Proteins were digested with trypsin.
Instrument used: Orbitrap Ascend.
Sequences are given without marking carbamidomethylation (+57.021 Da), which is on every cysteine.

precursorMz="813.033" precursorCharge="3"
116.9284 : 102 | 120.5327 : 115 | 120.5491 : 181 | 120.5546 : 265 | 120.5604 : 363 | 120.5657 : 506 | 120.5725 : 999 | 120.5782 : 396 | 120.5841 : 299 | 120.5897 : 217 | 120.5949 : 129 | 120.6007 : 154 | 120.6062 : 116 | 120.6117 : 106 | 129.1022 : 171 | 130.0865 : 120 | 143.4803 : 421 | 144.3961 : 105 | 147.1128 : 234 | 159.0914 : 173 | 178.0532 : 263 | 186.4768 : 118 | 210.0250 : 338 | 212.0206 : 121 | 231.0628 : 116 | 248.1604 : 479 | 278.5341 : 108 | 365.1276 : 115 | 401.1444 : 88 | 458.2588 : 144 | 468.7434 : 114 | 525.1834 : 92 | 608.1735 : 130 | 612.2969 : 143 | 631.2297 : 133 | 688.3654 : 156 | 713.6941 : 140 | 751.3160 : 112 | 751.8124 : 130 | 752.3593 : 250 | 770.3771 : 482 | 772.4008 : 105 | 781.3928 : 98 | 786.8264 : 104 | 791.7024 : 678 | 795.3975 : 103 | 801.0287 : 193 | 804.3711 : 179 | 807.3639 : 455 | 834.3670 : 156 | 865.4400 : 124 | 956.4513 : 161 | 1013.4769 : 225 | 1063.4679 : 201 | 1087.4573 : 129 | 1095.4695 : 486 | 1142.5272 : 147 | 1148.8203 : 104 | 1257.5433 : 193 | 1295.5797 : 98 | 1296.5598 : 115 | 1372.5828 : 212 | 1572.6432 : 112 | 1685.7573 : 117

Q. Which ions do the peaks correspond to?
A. 147.1128 -> y(1) +K, 248.1604 -> y(2) +T, 752.3593 -> y(6), 865.4400 -> y(7) +I, 468.7434 -> y(8)^2+ +A, 1295.5797 -> y(11) +DDE, 834.3670 -> y(14)^2+ +WGE, 770.3771 -> b(7), 956.4513 -> b(8) +W, 1013.4769 -> b(9) +G, 1142.5272 -> b(10) +E, 1257.5433 -> b(11) +D, 1372.5828 -> b(12) +D, 751.3160 -> b(13)^2+ +E, 1572.6432 -> b(14) +A, 786.8264 -> b(14)^2+, 1685.7573 -> b(15) +I, 1095.4695 -> b(19)^2+, 129.1022 -> y(1)-H2O, 130.0865 -> y(1)-NH3, 688.3654 -> y(6)-CH4SO, 791.7024 -> precursor-CH4SO^3+, 807.3639 -> precursor-NH3^3+, 159.0914 -> imm. W, 751.8124 -> b(13)^2+ iso1

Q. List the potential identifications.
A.
- NGIRAEEWGEDDEAIM(+15.99)KNDTK (99%)

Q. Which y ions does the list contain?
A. y1, y2, y6, y7, y8, y11 and y14.

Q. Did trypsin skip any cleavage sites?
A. 2, namely after R4 and K17.

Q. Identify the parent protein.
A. Condensin complex subunit dpy-26 (dpy-26, G5EGE9), residues 501 to 521.

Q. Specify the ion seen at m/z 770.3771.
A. That peak, m/z 770.3771, is b(7): the first 7 residues (NGIRAEE), charge 1+.